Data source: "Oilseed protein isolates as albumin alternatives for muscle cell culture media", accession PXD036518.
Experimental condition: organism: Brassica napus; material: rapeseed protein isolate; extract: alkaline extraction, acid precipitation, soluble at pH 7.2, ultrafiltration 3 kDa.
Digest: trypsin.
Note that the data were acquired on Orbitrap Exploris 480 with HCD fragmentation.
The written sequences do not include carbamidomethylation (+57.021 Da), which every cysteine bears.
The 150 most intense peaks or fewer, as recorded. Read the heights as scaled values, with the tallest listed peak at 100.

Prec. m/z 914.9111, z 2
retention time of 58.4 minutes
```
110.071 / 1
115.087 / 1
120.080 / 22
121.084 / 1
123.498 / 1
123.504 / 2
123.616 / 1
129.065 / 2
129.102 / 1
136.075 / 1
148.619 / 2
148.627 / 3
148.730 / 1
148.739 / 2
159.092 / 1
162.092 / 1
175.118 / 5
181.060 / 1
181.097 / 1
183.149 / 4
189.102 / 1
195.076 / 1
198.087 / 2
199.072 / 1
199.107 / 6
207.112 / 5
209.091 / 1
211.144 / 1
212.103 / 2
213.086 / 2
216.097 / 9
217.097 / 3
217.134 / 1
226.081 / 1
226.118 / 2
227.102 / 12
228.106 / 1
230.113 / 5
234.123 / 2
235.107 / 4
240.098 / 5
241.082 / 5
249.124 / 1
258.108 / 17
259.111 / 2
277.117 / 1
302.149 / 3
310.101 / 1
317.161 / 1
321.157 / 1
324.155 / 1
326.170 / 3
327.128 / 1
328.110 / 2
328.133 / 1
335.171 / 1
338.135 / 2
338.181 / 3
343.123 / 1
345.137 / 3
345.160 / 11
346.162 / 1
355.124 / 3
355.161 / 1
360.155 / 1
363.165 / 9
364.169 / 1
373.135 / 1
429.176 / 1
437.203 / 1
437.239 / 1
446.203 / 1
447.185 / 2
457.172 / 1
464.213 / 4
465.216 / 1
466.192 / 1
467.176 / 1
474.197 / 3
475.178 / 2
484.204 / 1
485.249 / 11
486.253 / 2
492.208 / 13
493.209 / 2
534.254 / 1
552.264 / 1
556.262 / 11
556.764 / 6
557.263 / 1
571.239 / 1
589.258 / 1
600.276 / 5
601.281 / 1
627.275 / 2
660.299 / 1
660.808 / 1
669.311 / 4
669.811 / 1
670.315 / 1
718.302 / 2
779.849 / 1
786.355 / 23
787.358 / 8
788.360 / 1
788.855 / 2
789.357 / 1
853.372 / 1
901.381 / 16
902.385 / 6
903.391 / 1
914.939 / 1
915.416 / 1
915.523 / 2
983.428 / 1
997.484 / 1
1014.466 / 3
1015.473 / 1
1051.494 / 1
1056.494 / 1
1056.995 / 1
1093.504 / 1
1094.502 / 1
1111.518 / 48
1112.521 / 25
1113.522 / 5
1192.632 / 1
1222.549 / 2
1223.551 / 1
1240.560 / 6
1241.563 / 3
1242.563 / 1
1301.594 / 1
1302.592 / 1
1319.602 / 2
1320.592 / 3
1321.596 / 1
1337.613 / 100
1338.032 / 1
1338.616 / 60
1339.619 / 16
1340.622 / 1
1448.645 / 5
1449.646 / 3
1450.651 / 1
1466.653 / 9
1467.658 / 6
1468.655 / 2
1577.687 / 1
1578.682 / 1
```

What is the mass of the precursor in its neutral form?
The neutral mass is 1827.808 Da, from (m/z − 1.00728) × 2.

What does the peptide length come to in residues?
Residues: 14.

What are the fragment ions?
175.118 -> y1+, 338.181 -> y2+, 485.249 -> y3+, 600.276 -> y4+, 786.355 -> y5+, 901.381 -> y6+, 1014.466 -> y7+, 1111.518 -> y8+, 556.262 -> y8++, 1240.560 -> y9+, 1337.613 -> y10+, 669.311 -> y10++, 1466.653 -> y11+, 235.107 -> b2+, 363.165 -> b3+, 492.208 -> b4+, 589.258 -> b5+, 718.302 -> b6+, 321.157 -> y2-NH3+, 1093.504 -> y8-H2O+, 1222.549 -> y9-H2O+, 1319.602 -> y10-H2O+, 1320.592 -> y10-NH3+, 660.299 -> y10-H2O++, 1448.645 -> y11-H2O+, 1577.687 -> y12-NH3+, 788.855 -> y12-H2O++, 217.097 -> b2-H2O+, 474.197 -> b4-H2O+, 475.178 -> b4-NH3+, 207.112 -> a2+, 335.171 -> a3+, 464.213 -> a4+, 183.149 -> PI-CO internal, 198.087 -> SQ-H2O internal, 199.107 -> EP-CO internal, 209.091 -> EP-H2O internal, 211.144 -> PI internal, 216.097 -> SQ internal, 227.102 -> EP internal, 230.113 -> QE-CO internal, 240.098 -> QE-H2O internal, 258.108 -> QE internal, 324.155 -> PEP internal, 326.170 -> PID internal, 327.128 -> SQE-H2O internal, 345.137 -> SQE internal, 355.161 -> QEP internal, 437.239 -> PEPI internal, 484.204 -> QEPE internal, 552.264 -> PEPID internal, 627.275 -> PIDWD internal, 120.080 -> imm(F), 136.075 -> imm(Y), 159.092 -> imm(W), 121.084 -> imm(F) M+1, 228.106 -> EP internal M+1, 259.111 -> QE internal M+1, 328.133 -> SQE-H2O internal M+1, 364.169 -> b3+ M+1, 465.216 -> a4+ M+1, 486.253 -> y3+ M+1, 493.209 -> b4+ M+1, 556.764 -> y8++ M+1, 557.263 -> y8++ M+2, 601.281 -> y4+ M+1, 669.811 -> y10++ M+1, 670.315 -> y10++ M+2, 787.358 -> y5+ M+1, 788.360 -> y5+ M+2, 789.357 -> y12-H2O++ M+1, 902.385 -> y6+ M+1, 903.391 -> y6+ M+2, 1015.473 -> y7+ M+1, 1112.521 -> y8+ M+1, 1113.522 -> y8+ M+2, 1223.551 -> y9-H2O+ M+1, 1241.563 -> y9+ M+1, 1242.563 -> y9+ M+2, 1321.596 -> y10-NH3+ M+1, 1338.616 -> y10+ M+1, 1339.619 -> y10+ M+2, 1340.622 -> y10+ M+3, 1449.646 -> y11-H2O+ M+1, 1450.651 -> y11-H2O+ M+2, 1467.658 -> y11+ M+1, 1468.655 -> y11+ M+2, 1578.682 -> y12-NH3+ M+1

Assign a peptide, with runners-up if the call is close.
1. FSQEPEPIDWDFYR - very strong

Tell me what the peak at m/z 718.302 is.
It is b6+ at m/z 718.302: the first 6 residues (FSQEPE), charge 1+.

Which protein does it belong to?
(rape) hypothetical protein (DARMORV10_C07P46910.1, A0A816MWG1, Brassica napus), residues 68 to 81 (shared; other genes: 4).